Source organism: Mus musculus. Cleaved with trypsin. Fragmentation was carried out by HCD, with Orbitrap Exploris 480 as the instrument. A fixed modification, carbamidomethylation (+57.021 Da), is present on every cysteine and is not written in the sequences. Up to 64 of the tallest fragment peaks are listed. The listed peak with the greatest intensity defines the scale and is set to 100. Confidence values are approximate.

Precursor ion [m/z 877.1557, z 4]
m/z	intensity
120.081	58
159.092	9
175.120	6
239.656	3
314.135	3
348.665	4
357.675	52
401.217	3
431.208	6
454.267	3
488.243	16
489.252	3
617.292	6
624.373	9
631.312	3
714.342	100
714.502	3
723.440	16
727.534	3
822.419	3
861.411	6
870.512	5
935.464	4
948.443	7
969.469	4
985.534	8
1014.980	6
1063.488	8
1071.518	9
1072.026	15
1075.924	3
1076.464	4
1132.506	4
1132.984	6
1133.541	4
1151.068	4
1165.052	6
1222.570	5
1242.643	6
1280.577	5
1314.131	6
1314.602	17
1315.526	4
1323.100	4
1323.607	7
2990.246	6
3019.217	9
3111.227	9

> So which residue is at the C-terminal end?
R, that is, arginine.

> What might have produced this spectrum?
VPVGTGLVFDEQLNDFHCLWDDSFPESPER 98%

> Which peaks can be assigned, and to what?
175.120 y1 | 401.217 y3 | 488.243 y4 | 617.292 y5 | 714.342 y6 | 357.675 y6^2 | 861.411 y7 | 431.208 y7^2 | 948.443 y8 | 1063.488 y9 | 1132.506 y18^2 | 454.267 b5 | 624.373 b7 | 723.440 b8 | 870.512 b9 | 985.534 b10 | 1242.643 b12 | 1014.980 b18^2 | 1071.518 b19^2 | 1323.100 b23^2 | 348.665 y6-18^2 | 1314.602 b23-17^2 | 314.135 internal PES | 120.081 imm(F) | 159.092 imm(W) | 1072.026 b19^2 13C | 1323.607 b23^2 13C

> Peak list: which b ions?
b5, b7, b8, b9, b10, b12, b18, b19 and b23.